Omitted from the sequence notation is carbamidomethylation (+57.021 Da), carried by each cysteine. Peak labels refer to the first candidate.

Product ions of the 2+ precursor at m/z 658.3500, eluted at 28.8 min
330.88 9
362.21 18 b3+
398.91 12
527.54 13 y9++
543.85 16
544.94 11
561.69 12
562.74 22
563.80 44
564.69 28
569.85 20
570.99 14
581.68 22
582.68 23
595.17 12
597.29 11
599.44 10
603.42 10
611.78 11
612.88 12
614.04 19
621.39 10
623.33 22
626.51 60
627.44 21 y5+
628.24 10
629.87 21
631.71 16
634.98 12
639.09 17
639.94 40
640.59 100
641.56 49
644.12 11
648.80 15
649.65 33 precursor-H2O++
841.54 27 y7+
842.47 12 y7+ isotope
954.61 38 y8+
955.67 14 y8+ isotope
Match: M(+15.99)DVLTIEHLTK
Confidence: 90%
PTMs: oxidation on M1
Chemical formula: C57H98N14O19S
Bond coverage: 4 of 10
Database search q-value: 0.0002
Stretches of unproven order: M1-D2, T5-I6, E7-K11

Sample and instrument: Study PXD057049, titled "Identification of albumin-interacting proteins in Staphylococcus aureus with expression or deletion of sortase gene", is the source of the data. organism=Staphylococcus aureus. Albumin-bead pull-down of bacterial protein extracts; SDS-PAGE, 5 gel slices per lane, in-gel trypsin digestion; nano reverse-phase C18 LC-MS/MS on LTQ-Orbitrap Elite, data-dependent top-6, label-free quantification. The sample: genotype: wild type; treatment: albumin bait; extract: albumin pull-down. The proteins had been digested by trypsin. Precursors were fragmented using CID; instrument: LTQ Orbitrap Elite. Fragment tolerance: 0.5 m/z.